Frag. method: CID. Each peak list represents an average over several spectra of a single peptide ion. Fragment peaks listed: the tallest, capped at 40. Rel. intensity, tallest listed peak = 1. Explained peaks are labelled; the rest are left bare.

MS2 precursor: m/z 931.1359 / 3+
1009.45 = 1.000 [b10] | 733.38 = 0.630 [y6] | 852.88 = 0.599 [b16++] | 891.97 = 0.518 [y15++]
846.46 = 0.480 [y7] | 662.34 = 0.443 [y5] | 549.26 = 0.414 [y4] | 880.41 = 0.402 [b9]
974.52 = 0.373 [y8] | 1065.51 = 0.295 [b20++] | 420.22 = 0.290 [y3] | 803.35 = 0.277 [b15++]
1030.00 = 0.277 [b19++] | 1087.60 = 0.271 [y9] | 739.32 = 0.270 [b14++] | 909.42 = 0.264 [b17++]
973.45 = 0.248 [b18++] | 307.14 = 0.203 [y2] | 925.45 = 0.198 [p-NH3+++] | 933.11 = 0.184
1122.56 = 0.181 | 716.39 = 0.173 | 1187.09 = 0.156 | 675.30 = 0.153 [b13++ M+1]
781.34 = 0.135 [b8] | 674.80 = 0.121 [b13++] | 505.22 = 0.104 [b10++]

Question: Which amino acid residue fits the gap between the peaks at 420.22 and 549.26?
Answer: Taking the difference yields 129.04, in agreement with glutamate (E), residue mass 129.04.

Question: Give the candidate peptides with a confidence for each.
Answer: HTLAGDGEVEPNQEQVLQIALEIC[Carbamidomethyl]K
Certainty: almost certain
Runners-up: none

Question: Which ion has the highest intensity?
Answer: Peak m/z 1009.45 -> b10: the first 10 residues (HTLAGDGEVE), charge 1+.

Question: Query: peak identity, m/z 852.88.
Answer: At m/z 852.88: b16++, corresponding to the first 16 residues (HTLAGDGEVEPNQEQV), charge 2+.

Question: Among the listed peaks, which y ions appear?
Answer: y2, y3, y4, y5, y6, y7, y8, y9 and y15.

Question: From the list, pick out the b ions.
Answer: b8, b9, b10, b13, b14, b15, b16, b17, b18, b19 and b20.